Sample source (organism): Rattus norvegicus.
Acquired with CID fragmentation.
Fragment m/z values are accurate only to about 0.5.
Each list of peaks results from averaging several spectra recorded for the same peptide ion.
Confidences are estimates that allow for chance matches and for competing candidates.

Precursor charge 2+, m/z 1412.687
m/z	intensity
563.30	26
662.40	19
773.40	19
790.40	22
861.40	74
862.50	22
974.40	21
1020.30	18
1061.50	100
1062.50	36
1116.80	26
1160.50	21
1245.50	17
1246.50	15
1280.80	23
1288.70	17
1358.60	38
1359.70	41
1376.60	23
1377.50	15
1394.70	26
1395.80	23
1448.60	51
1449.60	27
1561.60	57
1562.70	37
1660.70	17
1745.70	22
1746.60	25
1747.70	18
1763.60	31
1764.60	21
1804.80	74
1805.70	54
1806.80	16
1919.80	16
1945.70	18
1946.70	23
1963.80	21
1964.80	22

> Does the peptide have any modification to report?
Yes, as follows: carbamidomethylation on C14.

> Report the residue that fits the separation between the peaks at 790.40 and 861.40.
They sit 71.00 apart, and that matches alanine (A) (residue mass 71.04).

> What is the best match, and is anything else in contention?
TYNTINPTDGSVIC(cam)QVSLAQVSDVDK
Confidence in the match: almost certain, 99%

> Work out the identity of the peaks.
563.30 [y(5)], 662.40 [y(6)], 790.40 [y(7)], 861.40 [y(8)], 862.50 [y(8) isotope], 974.40 [y(9)], 1020.30 [b(9)], 1061.50 [y(10)], 1062.50 [y(10) isotope], 1116.80 [y(21)++], 1160.50 [y(11)], 1245.50 [b(12)-H2O], 1280.80 [y(24)++], 1288.70 [y(12)], 1358.60 [b(13)-H2O], 1376.60 [b(13)], 1377.50 [b(13) isotope], 1448.60 [y(13)], 1449.60 [y(13) isotope], 1561.60 [y(14)], 1562.70 [y(14) isotope], 1660.70 [y(15)], 1745.70 [b(16)-H2O], 1746.60 [b(16)-H2O isotope], 1763.60 [b(16)], 1764.60 [b(16) isotope], 1804.80 [y(17)], 1805.70 [y(17) isotope], 1919.80 [y(18)], 1963.80 [b(18)], 1964.80 [b(18) isotope]

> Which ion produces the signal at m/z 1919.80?
It is y(18) at m/z 1919.80: the last 18 residues (DGSVICQVSLAQVSDVDK), charge 1+.